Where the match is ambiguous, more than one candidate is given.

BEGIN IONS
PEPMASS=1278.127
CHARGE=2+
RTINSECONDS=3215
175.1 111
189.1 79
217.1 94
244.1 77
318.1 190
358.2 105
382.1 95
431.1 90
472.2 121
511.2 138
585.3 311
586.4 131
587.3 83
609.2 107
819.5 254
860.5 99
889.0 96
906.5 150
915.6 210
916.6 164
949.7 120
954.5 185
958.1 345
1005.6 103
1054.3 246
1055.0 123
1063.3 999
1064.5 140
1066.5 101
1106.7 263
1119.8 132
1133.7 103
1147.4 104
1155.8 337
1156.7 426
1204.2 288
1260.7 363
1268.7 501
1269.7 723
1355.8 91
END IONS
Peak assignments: y2 at 244.1; y3 at 358.2; y4 at 472.2; y5 at 609.2; y7 at 819.5; y8 at 906.5; y9 at 1005.6; y10 at 1106.7; y17(2+) at 958.1; y19(2+) at 1063.3; y20(2+) at 1119.8; b2 at 189.1; b3 at 318.1; b4 at 431.1; b21(2+) at 1156.7; y19-H2O(2+) at 1054.3; b5-NH3 at 511.2; prec-H2O(2+) at 1268.7
Proposed sequence: GMELPIGQDGHQWTVSPLHNNPK
Est. probability: 0.99
Mods: none
Monoisotopic mass: 2554.2387 Da
Explained intensity: 52%
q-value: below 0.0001
Species: Mus musculus
Observed mass: 2554.239 Da
Order not shown by the fragments: G1-M2, P5-I6, G7-W13, P17-L18, P22-K23

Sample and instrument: Source organism: Mus musculus. Recorded for this sample: strain: TX1072 female embryonic stem cell line or derived clone; material: embryonic stem cell nuclear extract; extract: anti-FLAG immunoprecipitation, on-bead digest. Peptides were produced with trypsin as the protease. MS2 spectra: HCD, acquired on Orbitrap Fusion. Fragment masses are of low resolution, good to about 0.5 m/z.